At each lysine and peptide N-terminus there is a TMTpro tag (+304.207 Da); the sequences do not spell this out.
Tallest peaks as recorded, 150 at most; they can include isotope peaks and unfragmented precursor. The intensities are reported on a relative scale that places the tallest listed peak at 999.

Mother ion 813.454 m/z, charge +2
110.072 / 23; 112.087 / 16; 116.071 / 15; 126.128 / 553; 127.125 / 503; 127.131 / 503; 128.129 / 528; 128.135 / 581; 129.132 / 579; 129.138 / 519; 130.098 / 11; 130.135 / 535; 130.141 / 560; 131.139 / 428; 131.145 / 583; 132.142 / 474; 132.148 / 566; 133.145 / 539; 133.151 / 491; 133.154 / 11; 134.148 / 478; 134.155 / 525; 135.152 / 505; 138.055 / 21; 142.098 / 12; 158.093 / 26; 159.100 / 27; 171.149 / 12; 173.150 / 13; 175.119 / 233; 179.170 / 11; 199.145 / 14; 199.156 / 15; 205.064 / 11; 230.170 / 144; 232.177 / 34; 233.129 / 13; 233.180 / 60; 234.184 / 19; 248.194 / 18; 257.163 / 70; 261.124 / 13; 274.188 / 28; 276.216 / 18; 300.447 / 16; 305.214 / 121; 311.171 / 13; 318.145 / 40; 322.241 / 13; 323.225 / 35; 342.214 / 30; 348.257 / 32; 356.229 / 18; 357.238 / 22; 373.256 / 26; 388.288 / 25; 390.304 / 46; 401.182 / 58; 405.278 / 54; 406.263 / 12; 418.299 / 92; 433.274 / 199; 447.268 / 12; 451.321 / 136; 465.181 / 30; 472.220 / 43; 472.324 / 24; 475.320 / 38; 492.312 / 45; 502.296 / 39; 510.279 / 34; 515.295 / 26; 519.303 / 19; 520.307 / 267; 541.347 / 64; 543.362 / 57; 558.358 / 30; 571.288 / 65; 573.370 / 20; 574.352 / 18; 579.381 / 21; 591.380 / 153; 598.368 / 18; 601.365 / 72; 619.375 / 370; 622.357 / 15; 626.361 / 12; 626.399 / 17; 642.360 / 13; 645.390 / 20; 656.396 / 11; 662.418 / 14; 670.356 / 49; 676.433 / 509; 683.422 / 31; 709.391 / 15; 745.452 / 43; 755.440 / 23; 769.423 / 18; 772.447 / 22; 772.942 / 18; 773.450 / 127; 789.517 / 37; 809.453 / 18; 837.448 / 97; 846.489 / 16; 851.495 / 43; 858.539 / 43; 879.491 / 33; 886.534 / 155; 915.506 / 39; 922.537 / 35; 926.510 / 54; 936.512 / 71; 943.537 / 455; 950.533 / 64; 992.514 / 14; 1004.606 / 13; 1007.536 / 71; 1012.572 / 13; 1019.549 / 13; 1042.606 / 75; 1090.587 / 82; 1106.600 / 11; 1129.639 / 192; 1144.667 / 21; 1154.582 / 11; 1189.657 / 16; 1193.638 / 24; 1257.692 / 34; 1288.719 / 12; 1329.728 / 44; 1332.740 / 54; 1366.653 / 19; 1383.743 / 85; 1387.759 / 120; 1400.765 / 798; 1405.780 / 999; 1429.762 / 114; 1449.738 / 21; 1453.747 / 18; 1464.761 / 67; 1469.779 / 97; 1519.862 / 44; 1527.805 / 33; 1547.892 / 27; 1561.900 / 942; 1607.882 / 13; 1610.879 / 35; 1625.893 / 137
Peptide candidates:
1. QSVPYGM[Oxidation]AVVVR (prob. 0.99)
Molecular formula: C66[13C]7H121N17[15N]2O20S
Source protein: Junctophilin-2 (JPH2, Q9BR39)
Position in protein: 145-156
Organism: Homo sapiens
Observed mass: 1624.893 Da
Residues the ladder does not order: P4-Y5
Annotated peaks: 175.119 y1, 274.188 y2, 373.256 y3, 472.324 y4, 543.362 y5, 1007.536 y9, 1106.600 y10, 1193.638 y11, 433.274 b1, 520.307 b2, 619.375 b3, 879.491 b5, 936.512 b6, 1154.582 b8, 158.093 y1-NH3, 257.163 y2-NH3, 356.229 y3-NH3, 626.399 y6-CH4SO, 683.422 y7-CH4SO, 846.489 y8-CH4SO, 943.537 y9-CH4SO, 1042.606 y10-CH4SO, 1129.639 y11-CH4SO, 502.296 b2-H2O, 601.365 b3-H2O, 1019.549 b7-CH4SO, 1090.587 b8-CH4SO, 1189.657 b9-CH4SO, 1288.719 b10-CH4SO, 405.278 a1, 492.312 a2, 591.380 a3, 851.495 a5, 1625.893 precursor, 318.145 PYG internal, 465.181 PYGM[Oxidation] internal, 112.087 imm(R-NH3), 305.214 tag ion, 126.128 reporter, 127.125 reporter, 127.131 reporter, 128.129 reporter, 128.135 reporter, 129.132 reporter, 129.138 reporter, 130.135 reporter, 130.141 reporter, 131.139 reporter, 131.145 reporter, 132.142 reporter, 132.148 reporter, 133.145 reporter, 133.151 reporter, 133.154 reporter, 134.148 reporter, 134.155 reporter, 135.152 reporter

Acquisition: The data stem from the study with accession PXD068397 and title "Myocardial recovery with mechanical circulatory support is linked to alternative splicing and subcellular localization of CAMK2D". The sample derives from Homo sapiens. Digestion enzyme: trypsin. The instrument was Q Exactive HF-X. Fragments with a clear isotope pattern were recalculated as singly charged ions.